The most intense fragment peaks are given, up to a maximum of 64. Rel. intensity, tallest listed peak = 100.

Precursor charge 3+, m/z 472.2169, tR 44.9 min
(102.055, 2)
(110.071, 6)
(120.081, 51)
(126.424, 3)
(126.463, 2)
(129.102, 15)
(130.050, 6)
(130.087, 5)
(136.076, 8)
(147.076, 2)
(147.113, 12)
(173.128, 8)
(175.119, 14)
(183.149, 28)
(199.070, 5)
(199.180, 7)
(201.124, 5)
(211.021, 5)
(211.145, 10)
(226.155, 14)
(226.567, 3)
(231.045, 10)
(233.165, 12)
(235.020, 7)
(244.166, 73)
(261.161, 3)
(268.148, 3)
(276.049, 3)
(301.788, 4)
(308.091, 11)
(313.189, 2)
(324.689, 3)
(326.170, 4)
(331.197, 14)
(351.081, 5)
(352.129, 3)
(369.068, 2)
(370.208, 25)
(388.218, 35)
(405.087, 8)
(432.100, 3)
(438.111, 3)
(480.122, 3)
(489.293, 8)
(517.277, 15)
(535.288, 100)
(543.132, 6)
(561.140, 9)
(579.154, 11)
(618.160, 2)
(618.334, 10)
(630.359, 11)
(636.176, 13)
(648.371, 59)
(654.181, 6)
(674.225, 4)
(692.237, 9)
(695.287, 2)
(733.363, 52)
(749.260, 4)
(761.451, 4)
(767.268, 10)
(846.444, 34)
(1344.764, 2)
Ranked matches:
  C[Glutathione]ASSLLFGSPK, 85%
  something unlisted, 15%
Modified residues: glutathionylation on C1
Calculated monoisotopic mass: 1413.6268 Da
Precursor error: +1.4 ppm
Matched intensity: 62%
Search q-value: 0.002
From protein: S-(Hydroxymethyl)glutathione dehydrogenase (SMACR_00118, A0A8S8ZQR7)
Species: Sordaria macrospora
Precursor neutral mass: 1413.629 Da
Residues whose order the peaks leave open: C1-A2
Ion assignments: 535.288 [y5], 244.166 [y2], 648.371 [y6], 120.081 [F immonium], 388.218 [y4], 370.208 [y4-H2O], 129.102 [y1-H2O], 517.277 [y5-H2O], 226.155 [y2-H2O], 331.197 [y3], 636.176 [b4-H2O], 147.113 [y1], 233.165 [internal LF-CO], 630.359 [y6-H2O], 767.268 [b5], 173.128 [internal SL-CO], 654.181 [b4], 130.087 [y1-NH3], 201.124 [internal SL], 749.260 [b5-H2O], 761.451 [y7], 261.161 [internal LF], 324.689 [y6^2], 268.148 [y5^2], 480.122 [b2], 313.189 [y3-H2O]

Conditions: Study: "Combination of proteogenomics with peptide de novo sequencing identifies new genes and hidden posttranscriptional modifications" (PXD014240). Sample organism: Sordaria macrospora. The proteins were cleaved with trypsin.